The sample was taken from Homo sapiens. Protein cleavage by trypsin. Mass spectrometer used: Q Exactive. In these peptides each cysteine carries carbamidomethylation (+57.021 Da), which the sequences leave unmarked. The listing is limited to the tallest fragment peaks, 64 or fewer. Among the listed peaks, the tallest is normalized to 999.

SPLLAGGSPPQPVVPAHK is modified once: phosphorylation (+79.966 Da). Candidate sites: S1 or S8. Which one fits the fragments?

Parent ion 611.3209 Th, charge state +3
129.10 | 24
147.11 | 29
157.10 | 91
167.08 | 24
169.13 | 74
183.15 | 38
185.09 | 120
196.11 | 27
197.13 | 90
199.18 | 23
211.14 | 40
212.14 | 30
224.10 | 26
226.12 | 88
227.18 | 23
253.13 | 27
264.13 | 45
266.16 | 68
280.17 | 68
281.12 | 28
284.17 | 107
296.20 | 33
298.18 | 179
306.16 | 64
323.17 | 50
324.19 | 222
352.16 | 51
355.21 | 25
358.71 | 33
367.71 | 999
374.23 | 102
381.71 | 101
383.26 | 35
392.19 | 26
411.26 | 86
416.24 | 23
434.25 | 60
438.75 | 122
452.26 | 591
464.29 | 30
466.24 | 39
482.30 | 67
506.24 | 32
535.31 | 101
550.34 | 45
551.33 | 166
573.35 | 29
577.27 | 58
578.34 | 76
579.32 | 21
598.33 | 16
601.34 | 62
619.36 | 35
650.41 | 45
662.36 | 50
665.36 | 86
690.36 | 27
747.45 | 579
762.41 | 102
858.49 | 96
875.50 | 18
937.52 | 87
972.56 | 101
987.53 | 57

S8 carries the modification: SPLLAGGS[Phospho]PPQPVVPAHK. The signal assigned to b2+ at 185.09, b3+ at 298.18 and b4+ at 411.26 is compatible with S8 and not with S1.

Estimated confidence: very high
Assignments:
129.10	y1-H2O+
147.11	y1+
157.10	a2+
167.08	b2-H2O+
169.13	internal PV-CO
183.15	internal PL-CO
185.09	b2+
197.13	internal PV
199.18	internal LL-CO
211.14	internal PL
226.12	internal PQ
227.18	internal LL
266.16	y2-H2O+
280.17	b3-H2O+
284.17	y2+
296.20	internal PVV
298.18	b3+
306.16	internal PAH
323.17	internal PPQ
355.21	y3+
374.23	y7++
383.26	a4+
411.26	b4+
434.25	y4-H2O+
452.26	y4+
464.29	b5-H2O+
482.30	b5+
535.31	y10++
551.33	y5+
598.33	y12-H3PO4++
601.34	internal PVVPAH
662.36	y14-H3PO4++
665.36	b8-H3PO4+
747.45	y7+
762.41	b9-H3PO4+
858.49	y8-NH3+
972.56	y9+
987.53	b11-H3PO4+